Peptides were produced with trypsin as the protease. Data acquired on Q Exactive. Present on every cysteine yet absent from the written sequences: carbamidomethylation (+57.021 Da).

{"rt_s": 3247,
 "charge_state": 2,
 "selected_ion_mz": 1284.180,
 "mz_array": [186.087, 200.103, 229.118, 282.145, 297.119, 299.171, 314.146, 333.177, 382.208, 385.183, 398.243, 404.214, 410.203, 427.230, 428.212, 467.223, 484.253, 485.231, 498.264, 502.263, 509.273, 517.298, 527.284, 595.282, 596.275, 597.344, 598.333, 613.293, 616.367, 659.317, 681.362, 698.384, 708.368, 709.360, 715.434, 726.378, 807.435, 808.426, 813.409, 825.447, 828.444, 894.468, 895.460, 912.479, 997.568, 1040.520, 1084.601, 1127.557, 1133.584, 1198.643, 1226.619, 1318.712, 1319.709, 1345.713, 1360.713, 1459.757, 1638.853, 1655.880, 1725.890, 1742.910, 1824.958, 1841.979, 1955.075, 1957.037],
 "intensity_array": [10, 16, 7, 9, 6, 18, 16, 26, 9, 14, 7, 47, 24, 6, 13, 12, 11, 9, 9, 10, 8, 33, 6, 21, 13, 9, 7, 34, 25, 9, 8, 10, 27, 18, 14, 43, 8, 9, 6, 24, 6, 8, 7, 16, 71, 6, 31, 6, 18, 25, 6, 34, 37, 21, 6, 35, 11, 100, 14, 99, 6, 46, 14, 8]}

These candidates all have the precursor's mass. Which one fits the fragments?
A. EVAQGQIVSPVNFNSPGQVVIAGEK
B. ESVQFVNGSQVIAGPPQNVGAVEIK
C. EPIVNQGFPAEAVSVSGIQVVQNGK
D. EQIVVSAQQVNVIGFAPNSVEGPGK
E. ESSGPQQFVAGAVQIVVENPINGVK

EVAQGQIVSPVNFNSPGQVVIAGEK, labeled A. b and y ions matched in the spectrum: 22 for A, 2 for B, 1 for C, 0 for D and 0 for E.

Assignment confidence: 0.99
Ions assigned:
- int. QG, 186.087
- int. AQ, 200.103
- b2, 229.118
- b3-H2O, 282.145
- int. VAQ, 299.171
- int. QGQ, 314.146
- y3, 333.177
- int. PGQV, 382.208
- int. AQGQ, 385.183
- int. GQIV, 398.243
- y4, 404.214
- b4-H2O, 410.203
- int. QGQI, 427.230
- b4, 428.212
- b5-H2O, 467.223
- b5, 485.231
- y5, 517.298
- b6-H2O, 595.282
- b6, 613.293
- y6, 616.367
- int. PVNFNS, 659.317
- a7, 698.384
- b7-H2O, 708.368
- b7-H2O isotope, 709.360
- y7, 715.434
- b7, 726.378
- b8-H2O, 807.435
- b8-NH3, 808.426
- b8, 825.447
- y16 2+, 828.444
- b9-H2O, 894.468
- b9-NH3, 895.460
- b9, 912.479
- y10, 997.568
- y11, 1084.601
- y12, 1198.643
- y13, 1345.713
- y14, 1459.757
- y16-NH3, 1638.853
- y16, 1655.880
- y17-NH3, 1725.890
- y17, 1742.910
- y18-NH3, 1824.958
- y18, 1841.979
- y19, 1955.075